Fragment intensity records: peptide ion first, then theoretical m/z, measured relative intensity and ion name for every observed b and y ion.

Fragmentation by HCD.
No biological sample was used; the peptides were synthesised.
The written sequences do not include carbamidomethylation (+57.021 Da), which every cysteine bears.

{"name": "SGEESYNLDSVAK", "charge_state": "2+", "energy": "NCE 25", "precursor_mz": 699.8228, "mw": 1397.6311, "peaks": {"145.061": [30, "b_2"], "147.113": [14, "y_1"], "218.150": [32, "y_2"], "274.103": [69, "b_3"], "317.218": [8, "y_3"], "403.146": [42, "b_4"], "404.250": [24, "y_4"], "455.237": [2, "y_8(2+)"], "490.178": [19, "b_5"], "498.753": [2, "y_9(2+)"], "519.277": [40, "y_5"], "563.275": [4, "y_10(2+)"], "627.796": [8, "y_11(2+)"], "632.361": [30, "y_6"], "653.241": [8, "b_6"], "656.307": [5, "y_12(2+)"], "746.404": [76, "y_7"], "767.284": [4, "b_7"], "880.368": [6, "b_8"], "909.468": [68, "y_8"], "995.395": [4, "b_9"], "996.500": [100, "y_9"], "1082.427": [1, "b_10"], "1125.542": [50, "y_10"], "1181.496": [2, "b_11"], "1252.533": [2, "b_12"], "1254.585": [4, "y_11"]}}

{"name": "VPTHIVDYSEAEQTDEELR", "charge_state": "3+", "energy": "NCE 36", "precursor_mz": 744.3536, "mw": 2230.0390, "peaks": {"175.119": [48, "y_1"], "288.203": [52, "y_2"], "417.246": [30, "y_3"], "435.235": [33, "b_4"], "546.288": [57, "y_4"], "548.319": [55, "b_5"], "647.388": [20, "b_6"], "661.315": [49, "y_5"], "762.363": [100, "y_6"], "890.421": [57, "y_7"], "925.478": [24, "b_8"], "1012.510": [18, "b_9"], "1019.464": [47, "y_8"], "1090.501": [26, "y_9"], "1141.552": [13, "b_10"]}}

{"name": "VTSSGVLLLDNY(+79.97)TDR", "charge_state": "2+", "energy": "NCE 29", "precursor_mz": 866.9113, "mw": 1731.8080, "peaks": {"175.119": [17, "y_1"], "201.123": [6, "b_2"], "432.209": [15, "b_5"], "531.277": [10, "b_6"], "644.361": [13, "b_7"], "748.266": [25, "y_5"], "757.445": [11, "b_8"], "863.293": [70, "y_6"], "976.377": [100, "y_7"], "1089.461": [82, "y_8"], "1202.545": [98, "y_9"], "1301.614": [14, "y_10"], "1358.635": [17, "y_11"], "1445.667": [10, "y_12"], "1532.699": [14, "y_13"]}}

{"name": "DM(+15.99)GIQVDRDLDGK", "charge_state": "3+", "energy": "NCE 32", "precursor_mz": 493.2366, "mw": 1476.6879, "peaks": {"147.113": [11, "y_1"], "204.134": [87, "y_2"], "263.070": [23, "b_2"], "319.161": [8, "y_3"], "320.091": [13, "b_3"], "352.190": [5, "y_6(2+)"], "409.704": [5, "y_7(2+)"], "432.245": [9, "y_4"], "433.175": [2, "b_4"], "459.238": [16, "y_8(2+)"], "523.267": [49, "y_9(2+)"], "547.272": [2, "y_5"], "579.809": [27, "y_10(2+)"], "608.320": [100, "y_11(2+)"], "681.838": [1, "y_12(2+)"], "703.373": [5, "y_6"], "818.400": [9, "y_7"], "917.469": [14, "y_8"], "1045.527": [9, "y_9"]}}

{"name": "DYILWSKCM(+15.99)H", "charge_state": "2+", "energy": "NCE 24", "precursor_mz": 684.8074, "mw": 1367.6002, "peaks": {"156.077": [31, "y_1"], "279.098": [64, "b_2"], "303.112": [4, "y_2"], "392.182": [100, "b_3"], "432.678": [10, "y_6(2+)"], "463.143": [13, "y_3"], "489.220": [39, "y_7(2+)"], "505.266": [36, "b_4"], "545.762": [39, "y_8(2+)"], "591.238": [13, "y_4"], "627.294": [21, "y_9(2+)"], "678.270": [62, "y_5"], "691.345": [12, "b_5"], "778.377": [4, "b_6"], "864.349": [79, "y_6"], "977.433": [42, "y_7"], "1066.503": [4, "b_8"], "1090.517": [6, "y_8"], "1213.538": [8, "b_9"]}}

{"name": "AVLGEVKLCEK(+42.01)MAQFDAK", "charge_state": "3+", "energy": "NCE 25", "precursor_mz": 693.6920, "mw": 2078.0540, "peaks": {"147.113": [2, "y_1"], "171.113": [26, "b_2"], "218.150": [4, "y_2"], "284.197": [5, "b_3"], "341.218": [1, "b_4"], "470.261": [1, "b_5"], "480.245": [3, "y_4"], "550.294": [4, "b_10(2+)"], "608.304": [3, "y_5"], "635.347": [3, "b_11(2+)"], "679.341": [11, "y_6"], "755.873": [7, "y_12(2+)"], "805.407": [17, "y_13(2+)"], "810.381": [9, "y_7"], "869.929": [14, "y_14(2+)"], "898.440": [80, "y_15(2+)"], "954.982": [100, "y_16(2+)"], "980.487": [3, "y_8"], "1099.582": [2, "b_10"], "1109.530": [2, "y_9"], "1269.560": [2, "y_10"], "1382.644": [2, "y_11"]}}

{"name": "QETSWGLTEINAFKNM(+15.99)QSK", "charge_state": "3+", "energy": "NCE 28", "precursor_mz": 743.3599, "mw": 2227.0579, "peaks": {"147.113": [3, "y_1"], "234.145": [4, "y_2"], "258.108": [14, "b_2"], "359.156": [2, "b_3"], "376.192": [1, "y_6(2+)"], "509.239": [4, "y_4"], "542.266": [7, "y_9(2+)"], "598.808": [8, "y_10(2+)"], "623.282": [6, "y_5"], "663.330": [7, "y_11(2+)"], "713.853": [29, "y_12(2+)"], "751.377": [7, "y_6"], "770.395": [10, "y_13(2+)"], "798.906": [100, "y_14(2+)"], "891.946": [33, "y_15(2+)"], "898.445": [9, "y_7"], "935.462": [20, "y_16(2+)"], "969.482": [8, "y_8"], "985.986": [29, "y_17(2+)"], "1041.484": [1, "b_18(2+)"], "1050.507": [5, "y_18(2+)"], "1083.525": [11, "y_9"], "1196.609": [3, "y_10"]}}

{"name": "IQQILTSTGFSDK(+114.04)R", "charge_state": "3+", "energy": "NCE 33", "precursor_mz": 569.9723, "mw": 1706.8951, "peaks": {"175.119": [11, "y_1"], "209.132": [3, "y_2(2+)"], "242.150": [69, "b_2"], "310.162": [4, "y_4(2+)"], "370.208": [42, "b_3"], "383.696": [10, "y_5(2+)"], "412.206": [6, "y_6(2+)"], "417.257": [78, "y_2"], "462.730": [6, "y_7(2+)"], "483.293": [29, "b_4"], "506.246": [5, "y_8(2+)"], "532.284": [25, "y_3"], "556.770": [7, "y_9(2+)"], "596.377": [11, "b_5"], "613.312": [4, "y_10(2+)"], "619.316": [92, "y_4"], "669.854": [2, "y_11(2+)"], "697.424": [4, "b_6"], "766.384": [44, "y_5"], "784.456": [2, "b_7"], "823.406": [100, "y_6"], "924.453": [43, "y_7"], "1011.485": [48, "y_8"], "1112.533": [42, "y_9"], "1225.617": [28, "y_10"], "1338.701": [3, "y_11"]}}

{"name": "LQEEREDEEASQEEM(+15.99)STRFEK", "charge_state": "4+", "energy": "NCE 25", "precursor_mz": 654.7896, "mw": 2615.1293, "peaks": {"147.113": [3, "y_1"], "242.150": [23, "b_2"], "371.193": [2, "b_3"], "450.707": [3, "b_7(2+)"], "486.889": [2, "y_12(3+)"], "515.228": [2, "b_8(2+)"], "579.749": [5, "b_9(2+)"], "586.766": [3, "y_9(2+)"], "615.268": [6, "b_10(2+)"], "650.796": [34, "y_10(2+)"], "694.312": [12, "y_11(2+)"], "729.830": [8, "y_12(2+)"], "749.322": [6, "y_18(3+)"], "787.334": [6, "b_13(2+)"], "792.336": [100, "y_19(3+)"], "794.351": [8, "y_13(2+)"], "835.022": [31, "y_20(3+)"], "858.873": [3, "y_14(2+)"], "916.386": [2, "y_15(2+)"], "1158.491": [2, "b_9"]}}